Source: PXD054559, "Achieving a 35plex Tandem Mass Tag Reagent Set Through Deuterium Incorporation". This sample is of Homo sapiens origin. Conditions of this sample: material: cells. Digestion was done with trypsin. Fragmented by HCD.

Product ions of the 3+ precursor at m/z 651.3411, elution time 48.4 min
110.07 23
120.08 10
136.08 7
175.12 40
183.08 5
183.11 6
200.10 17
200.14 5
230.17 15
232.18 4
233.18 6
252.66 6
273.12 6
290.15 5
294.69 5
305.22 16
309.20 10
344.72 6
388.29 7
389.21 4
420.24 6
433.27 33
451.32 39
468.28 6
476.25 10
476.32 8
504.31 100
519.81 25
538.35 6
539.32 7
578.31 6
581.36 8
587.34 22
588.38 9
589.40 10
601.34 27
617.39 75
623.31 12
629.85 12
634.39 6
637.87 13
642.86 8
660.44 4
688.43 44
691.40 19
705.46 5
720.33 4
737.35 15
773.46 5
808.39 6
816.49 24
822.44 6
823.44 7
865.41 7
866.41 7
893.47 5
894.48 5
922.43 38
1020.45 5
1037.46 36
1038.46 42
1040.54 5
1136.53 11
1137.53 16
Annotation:
* 120.08 = imm F
* 175.12 = y1
* 200.10 = internal AQ
* 273.12 = y2-NH3
* 290.15 = y2
* 305.22 = whole tag
* 389.21 = y3
* 433.27 = b1
* 476.25 = y4
* 476.32 = a2
* 504.31 = b2
* 589.40 = a3
* 617.39 = b3
* 623.31 = y5
* 660.44 = a4
* 688.43 = b4
* 720.33 = y6-NH3
* 737.35 = y6
* 808.39 = y7
* 816.49 = b5
* 865.41 = y8
* 866.41 = y8 13C
* 922.43 = y9
* 1037.46 = y10
* 1038.46 = y10 13C
* 1136.53 = y11
Best hit: (tmtpro)-QALAQVDGGANFSVDR (99%)
Chemical formula: C77[13C]7H135N23[15N]2O28
Monoisotopic mass: 1951.0084 Da
Precursor mass error: -3.5 ppm
Backbone bonds with an ion: 15 of 15
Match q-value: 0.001
Source protein: Oxygen-dependent coproporphyrinogen-III oxidase, mitochondrial (CPOX, P36551)